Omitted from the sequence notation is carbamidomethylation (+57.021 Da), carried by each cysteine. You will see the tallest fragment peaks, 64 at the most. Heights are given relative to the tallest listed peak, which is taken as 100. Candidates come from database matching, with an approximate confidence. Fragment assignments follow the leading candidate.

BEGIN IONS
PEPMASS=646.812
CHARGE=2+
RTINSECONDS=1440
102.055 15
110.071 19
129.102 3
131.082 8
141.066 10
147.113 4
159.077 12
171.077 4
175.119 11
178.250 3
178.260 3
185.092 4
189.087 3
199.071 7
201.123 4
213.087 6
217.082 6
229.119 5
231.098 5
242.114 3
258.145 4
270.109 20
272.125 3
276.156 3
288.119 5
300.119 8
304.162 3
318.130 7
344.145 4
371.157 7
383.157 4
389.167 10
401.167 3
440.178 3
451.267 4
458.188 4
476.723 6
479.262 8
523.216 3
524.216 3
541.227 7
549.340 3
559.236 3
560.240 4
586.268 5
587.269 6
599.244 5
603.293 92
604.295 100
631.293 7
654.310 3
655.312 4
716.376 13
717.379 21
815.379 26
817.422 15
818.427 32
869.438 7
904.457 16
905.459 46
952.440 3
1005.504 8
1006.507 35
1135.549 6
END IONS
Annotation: 175.119 y1 | 304.162 y2 | 603.293 y5 | 716.376 y6 | 817.422 y7 | 904.457 y8 | 1005.504 y9 | 159.077 b2 | 288.119 b3 | 389.167 b4 | 586.268 y5-NH3 | 141.066 b2-H2O | 270.109 b3-H2O | 371.157 b4-H2O | 458.188 b5-H2O | 559.236 b6-H2O | 131.082 a2 | 300.119 int. SET-H2O | 318.130 int. SET | 102.055 Imm-E
Assignment: ASETSTIPAMER, 0.99
Mods: none; Monoisotopic mass: 1291.6078 Da; Intensity explained: 38%; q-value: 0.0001; From protein: Acyl-CoA dehydrogenase family member 10 (ACAD10, Q6JQN1); Measured neutral mass: 1291.609 Da

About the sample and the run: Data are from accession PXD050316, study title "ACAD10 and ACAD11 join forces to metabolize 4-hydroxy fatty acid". Sample organism: Homo sapiens. Conditions of this sample: material: cell lysate affinity pull-down; extract: anti-HA pull-down. The enzyme used for digestion was trypsin. Instrument: Orbitrap Fusion Lumos (fragmentation by HCD).